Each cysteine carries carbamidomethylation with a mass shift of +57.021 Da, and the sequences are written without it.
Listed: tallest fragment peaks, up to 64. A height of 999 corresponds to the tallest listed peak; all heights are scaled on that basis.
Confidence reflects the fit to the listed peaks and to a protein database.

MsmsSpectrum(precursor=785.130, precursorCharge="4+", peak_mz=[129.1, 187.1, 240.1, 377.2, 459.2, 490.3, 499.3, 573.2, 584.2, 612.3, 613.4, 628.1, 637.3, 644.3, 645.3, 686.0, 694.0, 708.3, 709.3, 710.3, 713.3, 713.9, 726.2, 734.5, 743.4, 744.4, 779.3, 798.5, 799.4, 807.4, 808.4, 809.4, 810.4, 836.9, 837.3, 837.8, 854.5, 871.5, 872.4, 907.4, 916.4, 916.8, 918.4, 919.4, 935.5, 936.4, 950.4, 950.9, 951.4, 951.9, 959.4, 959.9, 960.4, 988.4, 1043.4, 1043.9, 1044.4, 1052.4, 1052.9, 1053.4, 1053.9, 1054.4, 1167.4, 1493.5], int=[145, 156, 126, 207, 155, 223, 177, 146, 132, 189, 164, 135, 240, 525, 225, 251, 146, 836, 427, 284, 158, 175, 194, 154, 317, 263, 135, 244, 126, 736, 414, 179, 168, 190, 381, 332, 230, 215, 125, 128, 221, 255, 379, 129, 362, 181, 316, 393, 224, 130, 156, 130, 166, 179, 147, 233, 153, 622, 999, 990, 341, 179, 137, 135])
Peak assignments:
129.1 b2++ or y1-H2O
240.1 b2-NH3
377.2 y3
490.3 y4
499.3 b4
612.3 b5
637.3 y5
708.3 y6
709.3 y6 13C
779.3 b13++
798.5 b7
799.4 b7 13C
807.4 y7
808.4 y7 13C
837.3 b14++
916.4 b16++
918.4 y25+++ or y8-NH3
935.5 y8
936.4 y8 13C
950.4 b17-H2O++
959.4 b17++
1052.9 b19++
Proposed sequence: KQEIIGEYQTHETDTGSADVQVAM(ox)LTEK [99%]
Mods: oxidation on M24
Elemental formula: C132H213N35O51S
Bond coverage: 14 of 27
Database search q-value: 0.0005
Species: Trichodesmium erythraeum
Observed mass: 3136.491 Da
Order not shown by the fragments: K1-I4, G6-E7, Y8-T13, T15-G16, A18-D19, T26-K28

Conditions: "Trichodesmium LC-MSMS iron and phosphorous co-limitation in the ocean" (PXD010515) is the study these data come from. Sample source (organism): Trichodesmium erythraeum IMS101. Sample details: strain: IMS101. Proteolytic enzyme: trypsin. Instrument: Orbitrap Fusion. Fragments were measured at unit resolution, so match them within 0.5 m/z.